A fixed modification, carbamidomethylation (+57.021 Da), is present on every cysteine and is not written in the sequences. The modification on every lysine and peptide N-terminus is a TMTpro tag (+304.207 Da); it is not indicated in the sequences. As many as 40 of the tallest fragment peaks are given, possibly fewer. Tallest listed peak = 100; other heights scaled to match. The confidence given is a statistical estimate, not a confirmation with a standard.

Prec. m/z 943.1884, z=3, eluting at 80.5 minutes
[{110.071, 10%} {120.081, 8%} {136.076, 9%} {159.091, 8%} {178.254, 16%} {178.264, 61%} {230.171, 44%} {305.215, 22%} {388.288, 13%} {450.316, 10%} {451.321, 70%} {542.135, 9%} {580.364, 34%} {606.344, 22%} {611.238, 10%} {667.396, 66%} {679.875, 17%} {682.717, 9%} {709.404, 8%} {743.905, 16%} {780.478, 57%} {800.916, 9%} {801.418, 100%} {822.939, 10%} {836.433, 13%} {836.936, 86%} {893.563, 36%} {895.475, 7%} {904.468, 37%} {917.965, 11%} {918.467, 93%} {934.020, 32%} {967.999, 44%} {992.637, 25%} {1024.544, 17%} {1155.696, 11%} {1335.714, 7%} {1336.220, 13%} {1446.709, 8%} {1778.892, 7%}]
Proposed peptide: GQKCEFQDAYVLLSEK
Confidence: confident, 99%
Other candidates: nothing close
Mods: only the fixed ones | Error: +0.9 ppm | Bonds covered: 11 of 15 | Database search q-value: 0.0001 | Protein: 60 kDa heat shock protein, mitochondrial (Hspd1, P63038) | Position in protein: 234-249 | Order not fixed by the main ion series: G1-E5
Interpreted peaks: 451.321 -> y1+, 580.364 -> y2+, 667.396 -> y3+, 780.478 -> y4+, 893.563 -> y5+, 992.637 -> y6+, 1155.696 -> y7+, 606.344 -> b5++, 679.875 -> b6++, 743.905 -> b7++, 801.418 -> b8++, 836.936 -> b9++, 918.467 -> b10++, 967.999 -> b11++, 1024.544 -> b12++, 120.081 -> imm(F), 136.076 -> imm(Y), 305.215 -> whole tag

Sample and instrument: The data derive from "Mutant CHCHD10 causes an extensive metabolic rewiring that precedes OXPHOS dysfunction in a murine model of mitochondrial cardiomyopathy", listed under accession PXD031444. Organism: Mus musculus. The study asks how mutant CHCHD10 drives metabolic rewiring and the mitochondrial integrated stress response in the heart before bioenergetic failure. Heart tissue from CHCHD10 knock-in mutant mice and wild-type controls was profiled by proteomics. Recorded for this sample: material: heart. The enzyme used for digestion was trypsin. Spectra from Orbitrap Fusion Lumos, fragmentation method HCD.